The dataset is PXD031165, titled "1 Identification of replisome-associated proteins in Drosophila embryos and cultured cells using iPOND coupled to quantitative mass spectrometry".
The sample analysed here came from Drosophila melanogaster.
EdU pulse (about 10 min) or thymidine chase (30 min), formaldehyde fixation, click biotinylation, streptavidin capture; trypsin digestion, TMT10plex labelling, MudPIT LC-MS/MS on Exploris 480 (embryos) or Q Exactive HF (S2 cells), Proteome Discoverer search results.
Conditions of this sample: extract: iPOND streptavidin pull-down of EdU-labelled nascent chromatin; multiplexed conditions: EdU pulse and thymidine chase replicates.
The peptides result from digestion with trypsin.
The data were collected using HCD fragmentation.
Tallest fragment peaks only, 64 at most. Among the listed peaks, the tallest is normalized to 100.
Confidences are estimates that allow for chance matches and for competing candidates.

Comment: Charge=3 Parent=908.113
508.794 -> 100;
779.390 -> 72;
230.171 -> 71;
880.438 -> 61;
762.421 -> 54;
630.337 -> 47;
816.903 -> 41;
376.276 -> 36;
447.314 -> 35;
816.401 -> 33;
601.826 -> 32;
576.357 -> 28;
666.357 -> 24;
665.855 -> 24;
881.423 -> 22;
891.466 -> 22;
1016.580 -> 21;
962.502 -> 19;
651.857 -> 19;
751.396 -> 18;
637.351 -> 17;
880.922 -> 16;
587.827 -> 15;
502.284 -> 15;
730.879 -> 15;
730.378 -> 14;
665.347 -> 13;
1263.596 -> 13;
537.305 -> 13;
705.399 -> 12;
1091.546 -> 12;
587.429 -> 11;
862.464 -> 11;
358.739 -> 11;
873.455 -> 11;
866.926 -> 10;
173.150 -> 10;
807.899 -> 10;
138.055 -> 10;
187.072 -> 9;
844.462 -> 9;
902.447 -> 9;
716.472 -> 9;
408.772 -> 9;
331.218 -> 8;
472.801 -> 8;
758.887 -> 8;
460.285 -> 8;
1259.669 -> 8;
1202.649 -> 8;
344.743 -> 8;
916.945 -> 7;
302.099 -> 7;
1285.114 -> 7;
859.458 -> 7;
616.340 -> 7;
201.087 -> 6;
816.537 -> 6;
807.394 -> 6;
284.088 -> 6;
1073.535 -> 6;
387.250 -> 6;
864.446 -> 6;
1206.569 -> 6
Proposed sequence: (tmt)-K(tmt)EGAGDGEGAEGDEAEGEEAK(tmt) (very strong)
PTMs: a TMT 6/10/11-plex tag on the N-terminus, a TMT 6/10/11-plex tag on K1 and a TMT 6/10/11-plex tag on K21 | Chemical formula: C103[13C]12H183N26[15N]3O46 | Monoisotopic mass: 2721.3186 Da | Bond coverage: 18 of 20 | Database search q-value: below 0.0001 | Measured neutral mass: 2721.317 Da | Residues whose order the peaks leave open: A4-D6
Interpreted peaks:
m/z 187.072: int. EG
m/z 201.087: int. AE
m/z 230.171: tag ion
m/z 284.088: int. DGE-18
m/z 302.099: int. DGE
m/z 358.739: b2^2+
m/z 376.276: y1
m/z 387.250: b3^2+
m/z 447.314: y2
m/z 508.794: b6^2+
m/z 537.305: b7^2+
m/z 576.357: y3
m/z 587.429: b1
m/z 601.826: b8^2+
m/z 630.337: b9^2+
m/z 665.855: b10^2+
m/z 666.357: b10^2+ iso1
m/z 705.399: y4
m/z 716.472: b2
m/z 730.378: b11^2+
m/z 730.879: b11^2+ iso1
m/z 758.887: b12^2+
m/z 762.421: y5
m/z 807.394: b13-18^2+
m/z 807.899: b13-18^2+ iso1
m/z 816.401: b13^2+
m/z 816.903: b13^2+ iso1
m/z 873.455: y6-18
m/z 880.922: b14^2+
m/z 881.423: b14^2+ iso1
m/z 891.466: y6
m/z 902.447: prec-17^3+
m/z 962.502: y7
m/z 1016.580: b6
m/z 1073.535: y8-18
m/z 1091.546: y8
m/z 1202.649: b8
m/z 1206.569: y9
m/z 1259.669: b9
m/z 1263.596: y10